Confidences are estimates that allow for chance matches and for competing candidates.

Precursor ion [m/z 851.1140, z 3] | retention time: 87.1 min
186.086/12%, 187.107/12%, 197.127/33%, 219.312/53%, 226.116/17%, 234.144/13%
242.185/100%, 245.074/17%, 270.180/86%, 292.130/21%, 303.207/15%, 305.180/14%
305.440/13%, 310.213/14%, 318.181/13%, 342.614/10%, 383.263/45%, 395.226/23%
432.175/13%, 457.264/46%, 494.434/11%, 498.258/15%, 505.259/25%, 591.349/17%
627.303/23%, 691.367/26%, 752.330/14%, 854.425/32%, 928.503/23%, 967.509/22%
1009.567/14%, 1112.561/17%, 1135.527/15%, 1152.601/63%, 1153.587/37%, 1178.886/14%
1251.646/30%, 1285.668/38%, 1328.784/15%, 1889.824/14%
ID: [Carbamidomethyl]-VILPVSVDEYQVGQLYSVAEASK
Estimated probability: 70%
Not ruled out: none of these 30%
Marked peaks:
186.086/12% <int(GQ)>, 187.107/12% <int(VS)>, 197.127/33% <int(PV)>, 219.312/53% <none>, 226.116/17% <none>, 234.144/13% <y2+>
242.185/100% <a2+>, 245.074/17% <int(DE)>, 270.180/86% <b2+>, 292.130/21% <int(YQ)>, 303.207/15% <none>, 305.180/14% <y3+>
305.440/13% <none>, 310.213/14% <int(LPV)>, 318.181/13% <none>, 342.614/10% <none>, 383.263/45% <b3+>, 395.226/23% <none>
432.175/13% <none>, 457.264/46% <none>, 494.434/11% <none>, 498.258/15% <none>, 505.259/25% <y5+>, 591.349/17% <none>
627.303/23% <none>, 691.367/26% <y7+>, 752.330/14% <none>, 854.425/32% <y8+>, 928.503/23% <none>, 967.509/22% <y9+>
1009.567/14% <b9+>, 1112.561/17% <none>, 1135.527/15% <none>, 1152.601/63% <y11+>, 1153.587/37% <none>, 1178.886/14% <none>
1251.646/30% <y12+>, 1285.668/38% <none>, 1328.784/15% <none>, 1889.824/14% <none>

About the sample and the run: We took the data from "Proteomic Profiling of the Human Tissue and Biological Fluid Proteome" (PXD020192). The sample was prepared from Homo sapiens. Recorded for this sample: material: medulla oblongata; clinical group: normal. Protease for the digest: trypsin. MS2 spectra: HCD, acquired on Q Exactive HF.